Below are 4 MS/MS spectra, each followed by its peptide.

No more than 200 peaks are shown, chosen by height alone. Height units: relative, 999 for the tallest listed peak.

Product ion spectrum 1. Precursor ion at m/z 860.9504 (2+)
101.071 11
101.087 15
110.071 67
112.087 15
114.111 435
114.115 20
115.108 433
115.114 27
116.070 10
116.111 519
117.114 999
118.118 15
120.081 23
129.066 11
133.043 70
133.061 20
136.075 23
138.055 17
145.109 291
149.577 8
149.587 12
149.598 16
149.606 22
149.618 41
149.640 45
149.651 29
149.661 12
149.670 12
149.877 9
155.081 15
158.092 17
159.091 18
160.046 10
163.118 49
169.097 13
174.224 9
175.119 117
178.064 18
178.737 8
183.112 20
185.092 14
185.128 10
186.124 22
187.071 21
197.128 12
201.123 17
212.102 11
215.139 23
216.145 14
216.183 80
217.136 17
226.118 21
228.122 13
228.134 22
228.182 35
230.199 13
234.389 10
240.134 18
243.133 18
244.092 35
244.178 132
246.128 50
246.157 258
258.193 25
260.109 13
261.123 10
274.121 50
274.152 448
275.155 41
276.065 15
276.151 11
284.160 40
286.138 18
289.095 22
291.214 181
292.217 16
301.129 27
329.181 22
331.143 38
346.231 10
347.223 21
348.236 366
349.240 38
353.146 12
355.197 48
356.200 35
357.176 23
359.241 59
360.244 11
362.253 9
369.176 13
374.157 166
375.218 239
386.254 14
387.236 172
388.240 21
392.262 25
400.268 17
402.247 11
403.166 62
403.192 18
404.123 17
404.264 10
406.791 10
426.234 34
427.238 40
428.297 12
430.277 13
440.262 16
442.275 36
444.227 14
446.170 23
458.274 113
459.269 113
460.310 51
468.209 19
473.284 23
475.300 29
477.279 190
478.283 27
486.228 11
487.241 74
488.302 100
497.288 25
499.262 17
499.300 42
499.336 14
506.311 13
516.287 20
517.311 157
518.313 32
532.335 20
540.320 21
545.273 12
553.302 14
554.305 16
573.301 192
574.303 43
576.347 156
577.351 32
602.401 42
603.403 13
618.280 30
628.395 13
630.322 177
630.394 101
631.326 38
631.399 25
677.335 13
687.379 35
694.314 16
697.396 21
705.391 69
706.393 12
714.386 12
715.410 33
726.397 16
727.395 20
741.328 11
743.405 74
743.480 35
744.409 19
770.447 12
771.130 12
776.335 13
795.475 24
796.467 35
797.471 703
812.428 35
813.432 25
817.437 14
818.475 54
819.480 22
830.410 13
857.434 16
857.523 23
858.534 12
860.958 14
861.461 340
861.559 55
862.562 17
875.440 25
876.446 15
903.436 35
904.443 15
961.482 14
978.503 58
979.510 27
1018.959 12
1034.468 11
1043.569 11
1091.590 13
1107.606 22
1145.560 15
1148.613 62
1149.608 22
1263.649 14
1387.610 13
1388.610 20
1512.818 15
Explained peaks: 291.214 (y1+), 348.236 (y2+), 477.279 (y3+), 576.347 (y4+), 705.391 (y5+), 818.475 (y6+), 978.503 (y7+), 1091.590 (y8+), 1148.613 (y9+), 274.152 (b1+), 387.236 (b2+), 458.274 (b3+), 573.301 (b4+), 630.322 (b5+), 743.405 (b6+), 903.436 (b7+), 1145.560 (b9+), 459.269 (y3-H2O+), 687.379 (y5-H2O+), 961.482 (y7-NH3+), 440.262 (b3-H2O+), 246.157 (a1+), 359.241 (a2+), 430.277 (a3+), 715.410 (a6+), 875.440 (a7+), 860.958 (precursor++), 185.128 (internal IA), 187.071 (internal AD), 215.139 (internal LE-CO), 243.133 (internal LE), 244.092 (internal ADG), 246.128 (internal LC(cam)-CO), 274.121 (internal LC(cam)), 286.138 (internal DGL), 331.143 (internal GLC(cam)), 357.176 (internal IADG), 403.166 (internal C(cam)LE), 444.227 (internal GLC(cam)L), 446.170 (internal DGLC(cam)), 133.043 (immonium C(cam)), 145.109 (cleaved tag), 114.111 (reporter ion), 114.115 (reporter ion), 115.108 (reporter ion), 115.114 (reporter ion), 116.111 (reporter ion), 117.114 (reporter ion), 118.118 (reporter ion isotope), 275.155 (b1+ isotope), 292.217 (y1+ isotope), 349.240 (y2+ isotope), 360.244 (a2+ isotope), 388.240 (b2+ isotope), 478.283 (y3+ isotope), 574.303 (b4+ isotope), 577.351 (y4+ isotope), 631.326 (b5+ isotope), 706.393 (y5+ isotope), 744.409 (b6+ isotope), 819.480 (y6+ isotope), 876.446 (a7+ isotope), 904.443 (b7+ isotope), 979.510 (y7+ isotope), 1149.608 (y9+ isotope)
Best candidate: (itraq4)-EIADGLC(cam)LEVEGK(itraq4) (almost certain)
PTMs: an iTRAQ 4-plex tag on the N-terminus, carbamidomethylation on C7 and an iTRAQ 4-plex tag on K13 | Elemental formula: C68[13C]6H125N17[15N]2O25S | Theoretical neutral mass: 1719.8957 Da | Share of listed intensity explained: 58% | Taxon: Mus musculus | Measured neutral mass: 1719.886 Da | Residues the ladder does not order: none

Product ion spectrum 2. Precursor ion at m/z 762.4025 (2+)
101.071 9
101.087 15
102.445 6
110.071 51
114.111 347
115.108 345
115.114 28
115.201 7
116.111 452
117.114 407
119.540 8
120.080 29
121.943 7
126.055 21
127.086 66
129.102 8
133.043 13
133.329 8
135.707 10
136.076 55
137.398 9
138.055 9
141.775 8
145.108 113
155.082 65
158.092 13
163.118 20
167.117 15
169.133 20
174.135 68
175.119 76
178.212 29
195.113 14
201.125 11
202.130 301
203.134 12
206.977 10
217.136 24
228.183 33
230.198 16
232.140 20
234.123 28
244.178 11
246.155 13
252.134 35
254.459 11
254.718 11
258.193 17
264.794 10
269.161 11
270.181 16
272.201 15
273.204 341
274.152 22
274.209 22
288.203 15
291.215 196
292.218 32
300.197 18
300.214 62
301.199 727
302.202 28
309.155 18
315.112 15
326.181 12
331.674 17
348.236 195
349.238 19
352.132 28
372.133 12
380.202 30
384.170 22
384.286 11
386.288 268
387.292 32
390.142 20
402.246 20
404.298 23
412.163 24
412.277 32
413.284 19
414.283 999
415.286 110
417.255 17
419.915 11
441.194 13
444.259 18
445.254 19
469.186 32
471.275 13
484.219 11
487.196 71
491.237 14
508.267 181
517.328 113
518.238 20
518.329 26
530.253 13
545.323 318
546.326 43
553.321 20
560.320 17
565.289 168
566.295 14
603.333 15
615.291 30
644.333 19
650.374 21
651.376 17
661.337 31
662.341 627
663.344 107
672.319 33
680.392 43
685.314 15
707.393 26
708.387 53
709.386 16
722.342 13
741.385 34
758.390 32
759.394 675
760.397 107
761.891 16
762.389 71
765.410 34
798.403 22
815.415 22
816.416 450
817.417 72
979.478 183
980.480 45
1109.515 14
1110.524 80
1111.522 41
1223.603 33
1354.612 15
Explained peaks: 291.215 (y1+), 348.236 (y2+), 508.267 (y3+), 565.289 (y4+), 662.341 (y5+), 759.394 (y6+), 380.202 (y6++), 816.416 (y7+), 979.478 (y8+), 1110.524 (y9+), 1223.603 (y10+), 202.130 (b1+), 301.199 (b2+), 414.283 (b3+), 545.323 (b4+), 708.387 (b5+), 765.410 (b6+), 491.237 (y3-NH3+), 174.135 (a1+), 273.204 (a2+), 386.288 (a3+), 517.328 (a4+), 680.392 (a5+), 127.086 (internal GP-CO), 155.082 (internal GP), 167.117 (internal PP-CO), 195.113 (internal PP), 252.134 (internal GPP), 309.155 (internal GPPG), 315.112 (internal PGC(cam)), 352.132 (internal MYG), 372.133 (internal PGC(cam)G), 412.163 (internal PPGC(cam)), 469.186 (internal PPGC(cam)G), 133.043 (immonium C(cam)), 136.076 (immonium Y), 145.108 (cleaved tag), 114.111 (reporter ion), 115.108 (reporter ion), 115.114 (reporter ion), 116.111 (reporter ion), 117.114 (reporter ion), 203.134 (b1+ isotope), 274.209 (a2+ isotope), 292.218 (y1+ isotope), 302.202 (b2+ isotope), 349.238 (y2+ isotope), 387.292 (a3+ isotope), 415.286 (b3+ isotope), 518.329 (a4+ isotope), 546.326 (b4+ isotope), 566.295 (y4+ isotope), 663.344 (y5+ isotope), 709.386 (b5+ isotope), 760.397 (y6+ isotope), 817.417 (y7+ isotope), 980.480 (y8+ isotope), 1111.522 (y9+ isotope)
Best candidate: (itraq4)-GVLMYGPPGC(cam)GK(itraq4) (almost certain)
PTMs: an iTRAQ 4-plex tag on the N-terminus, carbamidomethylation on C10 and an iTRAQ 4-plex tag on K12 | Elemental formula: C62[13C]6H110N16[15N]2O17S2 | Theoretical neutral mass: 1522.7880 Da | Share of listed intensity explained: 85% | Taxon: Mus musculus | Measured neutral mass: 1522.790 Da | Residues the ladder does not order: none

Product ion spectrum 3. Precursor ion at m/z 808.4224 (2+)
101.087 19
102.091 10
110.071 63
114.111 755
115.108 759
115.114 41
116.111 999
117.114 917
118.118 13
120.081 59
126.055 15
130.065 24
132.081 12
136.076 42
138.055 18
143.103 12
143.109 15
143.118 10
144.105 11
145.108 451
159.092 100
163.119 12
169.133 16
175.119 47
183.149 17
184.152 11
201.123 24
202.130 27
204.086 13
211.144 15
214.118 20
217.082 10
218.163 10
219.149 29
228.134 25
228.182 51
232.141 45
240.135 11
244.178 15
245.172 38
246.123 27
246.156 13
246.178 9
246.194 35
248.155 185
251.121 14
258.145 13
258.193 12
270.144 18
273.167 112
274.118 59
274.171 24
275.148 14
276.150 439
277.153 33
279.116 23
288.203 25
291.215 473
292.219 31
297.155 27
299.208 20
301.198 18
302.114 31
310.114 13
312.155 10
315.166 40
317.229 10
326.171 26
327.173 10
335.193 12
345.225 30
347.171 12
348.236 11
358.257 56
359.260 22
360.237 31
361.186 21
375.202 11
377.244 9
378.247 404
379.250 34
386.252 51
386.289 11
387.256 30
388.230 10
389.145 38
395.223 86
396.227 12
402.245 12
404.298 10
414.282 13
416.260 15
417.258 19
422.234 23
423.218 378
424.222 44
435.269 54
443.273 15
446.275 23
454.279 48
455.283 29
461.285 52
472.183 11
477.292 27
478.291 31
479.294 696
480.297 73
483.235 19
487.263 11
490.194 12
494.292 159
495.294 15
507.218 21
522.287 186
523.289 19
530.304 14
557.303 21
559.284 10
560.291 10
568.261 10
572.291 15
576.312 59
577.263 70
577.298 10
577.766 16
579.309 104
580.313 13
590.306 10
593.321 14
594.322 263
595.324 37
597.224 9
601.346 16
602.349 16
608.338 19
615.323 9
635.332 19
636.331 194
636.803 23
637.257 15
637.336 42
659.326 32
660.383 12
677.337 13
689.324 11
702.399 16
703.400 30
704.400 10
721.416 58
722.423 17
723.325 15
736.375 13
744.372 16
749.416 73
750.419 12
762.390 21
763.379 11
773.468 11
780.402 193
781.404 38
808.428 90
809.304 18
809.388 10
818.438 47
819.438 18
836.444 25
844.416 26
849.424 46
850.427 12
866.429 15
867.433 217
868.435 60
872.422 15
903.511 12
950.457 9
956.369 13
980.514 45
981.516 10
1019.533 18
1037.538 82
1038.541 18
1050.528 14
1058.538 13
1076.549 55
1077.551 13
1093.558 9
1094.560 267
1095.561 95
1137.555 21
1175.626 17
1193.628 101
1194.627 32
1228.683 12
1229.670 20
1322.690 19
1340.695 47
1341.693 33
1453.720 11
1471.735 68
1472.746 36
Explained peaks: 291.215 (y1+), 378.247 (y2+), 479.294 (y3+), 594.322 (y4+), 780.402 (y5+), 867.433 (y6+), 980.514 (y7+), 1037.538 (y8+), 1094.560 (y9+), 1193.628 (y10+), 1340.695 (y11+), 276.150 (b1+), 423.218 (b2+), 522.287 (b3+), 579.309 (b4+), 636.331 (b5+), 749.416 (b6+), 836.444 (b7+), 1137.555 (b9+), 360.237 (y2-H2O+), 461.285 (y3-H2O+), 576.312 (y4-H2O+), 577.298 (y4-NH3+), 762.390 (y5-H2O+), 763.379 (y5-NH3+), 849.424 (y6-H2O+), 1019.533 (y8-H2O+), 1076.549 (y9-H2O+), 1175.626 (y10-H2O+), 1322.690 (y11-H2O+), 818.438 (b7-H2O+), 248.155 (a1+), 395.223 (a2+), 494.292 (a3+), 608.338 (a5+), 721.416 (a6+), 808.428 (precursor++), 201.123 (internal LS), 214.118 (internal VGG), 217.082 (internal DT), 228.134 (internal GGL), 240.135 (internal GLS-H2O), 246.123 (internal SW-CO), 258.145 (internal GLS), 274.118 (internal SW), 302.114 (internal WD), 315.166 (internal GGLS), 361.186 (internal FVGG), 389.145 (internal SWD), 490.194 (internal SWDT), 120.081 (immonium F), 159.092 (immonium W), 145.108 (cleaved tag), 114.111 (reporter ion), 115.108 (reporter ion), 115.114 (reporter ion), 116.111 (reporter ion), 117.114 (reporter ion), 118.118 (reporter ion isotope), 277.153 (b1+ isotope), 292.219 (y1+ isotope), 379.250 (y2+ isotope), 396.227 (a2+ isotope), 424.222 (b2+ isotope), 480.297 (y3+ isotope), 495.294 (a3+ isotope), 523.289 (b3+ isotope), 580.313 (b4+ isotope), 595.324 (y4+ isotope), 637.336 (b5+ isotope), 722.423 (a6+ isotope), 750.419 (b6+ isotope), 781.404 (y5+ isotope), 819.438 (b7-H2O+ isotope), 850.427 (y6-H2O+ isotope), 868.435 (y6+ isotope), 981.516 (y7+ isotope), 1038.541 (y8+ isotope), 1077.551 (y9-H2O+ isotope), 1095.561 (y9+ isotope), 1194.627 (y10+ isotope), 1341.693 (y11+ isotope)
Best candidate: (itraq4)-MFVGGLSWDTSK(itraq4) (almost certain)
PTMs: an iTRAQ 4-plex tag on the N-terminus and an iTRAQ 4-plex tag on K12 | Elemental formula: C68[13C]6H114N16[15N]2O20S | Theoretical neutral mass: 1614.8319 Da | Share of listed intensity explained: 81% | Taxon: Mus musculus | Measured neutral mass: 1614.830 Da | Residues the ladder does not order: none

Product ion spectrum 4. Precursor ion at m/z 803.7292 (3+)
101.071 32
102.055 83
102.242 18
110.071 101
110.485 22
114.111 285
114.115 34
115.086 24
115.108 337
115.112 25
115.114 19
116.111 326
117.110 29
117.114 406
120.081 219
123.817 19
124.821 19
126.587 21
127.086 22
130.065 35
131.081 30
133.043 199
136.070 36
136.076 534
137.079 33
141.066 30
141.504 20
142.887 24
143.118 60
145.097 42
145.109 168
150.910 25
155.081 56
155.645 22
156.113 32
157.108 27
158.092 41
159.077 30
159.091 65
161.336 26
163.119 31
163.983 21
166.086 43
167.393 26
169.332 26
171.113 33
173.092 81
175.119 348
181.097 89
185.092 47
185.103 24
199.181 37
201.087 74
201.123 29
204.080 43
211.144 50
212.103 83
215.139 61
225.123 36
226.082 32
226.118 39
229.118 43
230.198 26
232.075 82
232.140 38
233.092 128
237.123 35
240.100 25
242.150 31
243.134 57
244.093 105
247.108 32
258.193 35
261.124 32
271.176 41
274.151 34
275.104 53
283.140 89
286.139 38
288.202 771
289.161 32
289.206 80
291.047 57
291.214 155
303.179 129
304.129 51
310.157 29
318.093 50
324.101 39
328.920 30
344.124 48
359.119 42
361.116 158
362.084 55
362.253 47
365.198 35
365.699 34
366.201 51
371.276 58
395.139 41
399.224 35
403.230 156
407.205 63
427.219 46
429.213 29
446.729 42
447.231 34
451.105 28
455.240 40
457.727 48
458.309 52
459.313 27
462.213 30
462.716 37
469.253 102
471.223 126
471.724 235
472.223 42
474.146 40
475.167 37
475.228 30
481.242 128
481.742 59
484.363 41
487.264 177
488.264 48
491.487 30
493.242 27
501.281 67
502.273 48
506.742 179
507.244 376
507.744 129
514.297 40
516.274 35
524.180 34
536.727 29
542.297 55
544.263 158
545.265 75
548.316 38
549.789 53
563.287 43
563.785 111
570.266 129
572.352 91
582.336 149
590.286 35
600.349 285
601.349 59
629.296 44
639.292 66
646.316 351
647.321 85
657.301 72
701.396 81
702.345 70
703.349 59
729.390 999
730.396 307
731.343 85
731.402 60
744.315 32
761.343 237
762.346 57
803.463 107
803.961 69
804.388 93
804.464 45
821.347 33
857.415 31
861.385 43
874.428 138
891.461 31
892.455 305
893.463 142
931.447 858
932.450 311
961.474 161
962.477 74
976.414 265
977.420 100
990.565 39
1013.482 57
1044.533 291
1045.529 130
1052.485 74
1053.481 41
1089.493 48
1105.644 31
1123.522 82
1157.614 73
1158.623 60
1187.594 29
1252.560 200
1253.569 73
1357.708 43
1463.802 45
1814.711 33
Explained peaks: 175.119 (y1+), 288.202 (y2+), 403.230 (y3+), 646.316 (y5+), 761.343 (y6+), 874.428 (y7+), 931.447 (y8+), 1044.533 (y9+), 1157.614 (y10+), 1357.708 (y12+), 232.140 (b1+), 303.179 (b2+), 487.264 (b4+), 600.349 (b5+), 729.390 (b6+), 892.455 (b7+), 1052.485 (b8+), 1123.522 (b9+), 1252.560 (b10+), 157.108 (y1-H2O+), 158.092 (y1-NH3+), 271.176 (y2-NH3+), 744.315 (y6-NH3+), 469.253 (b4-H2O+), 582.336 (b5-H2O+), 572.352 (a5+), 701.396 (a6+), 143.118 (internal LG-CO), 171.113 (internal LG), 173.092 (internal AE-CO), 185.092 (internal PS), 201.087 (internal AE), 201.123 (internal SL), 204.080 (internal C(cam)A-CO), 215.139 (internal LE-CO), 225.123 (internal LE-H2O), 229.118 (internal LD), 232.075 (internal C(cam)A), 243.134 (internal LE), 244.093 (internal DQ), 286.139 (internal GLD), 324.101 (internal YC(cam)), 359.119 (internal DQD), 361.116 (internal C(cam)AE), 395.139 (internal YC(cam)A), 399.224 (internal LGLD), 427.219 (internal PSLE), 474.146 (internal DQDD), 524.180 (internal EYC(cam)A), 590.286 (internal PSLEY), 101.071 (immonium Q), 102.055 (immonium E), 133.043 (immonium C(cam)), 136.076 (immonium Y), 145.109 (cleaved tag), 114.111 (reporter ion), 114.115 (reporter ion), 115.108 (reporter ion), 115.112 (reporter ion), 115.114 (reporter ion), 116.111 (reporter ion), 117.110 (reporter ion), 117.114 (reporter ion), 137.079 (immonium Y isotope), 289.206 (y2+ isotope), 488.264 (b4+ isotope), 601.349 (b5+ isotope), 647.321 (y5+ isotope), 730.396 (b6+ isotope), 731.402 (b6+ 2nd isotope), 762.346 (y6+ isotope), 893.463 (b7+ isotope), 932.450 (y8+ isotope), 1045.529 (y9+ isotope), 1053.481 (b8+ isotope), 1158.623 (y10+ isotope), 1253.569 (b10+ isotope)
Best candidate: (itraq4)-SAPSLEYC(cam)AELLGLDQDDLR (almost certain)
PTMs: an iTRAQ 4-plex tag on the N-terminus and carbamidomethylation on C8 | Elemental formula: C100[13C]3H165N26[15N]O37S | Theoretical neutral mass: 2408.1651 Da | Share of listed intensity explained: 61% | Taxon: Mus musculus | Measured neutral mass: 2408.166 Da | Residues the ladder does not order: P3-S4, Q16-D17

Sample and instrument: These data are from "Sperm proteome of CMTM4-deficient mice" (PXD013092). This sample is of Mus musculus origin. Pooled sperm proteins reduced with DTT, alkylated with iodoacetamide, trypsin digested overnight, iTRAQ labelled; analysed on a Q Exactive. Recorded for this sample: material: sperm; itraq mix: Cmtm4 knockout and wild type. The digest was prepared with trypsin. Spectrometer: Q Exactive.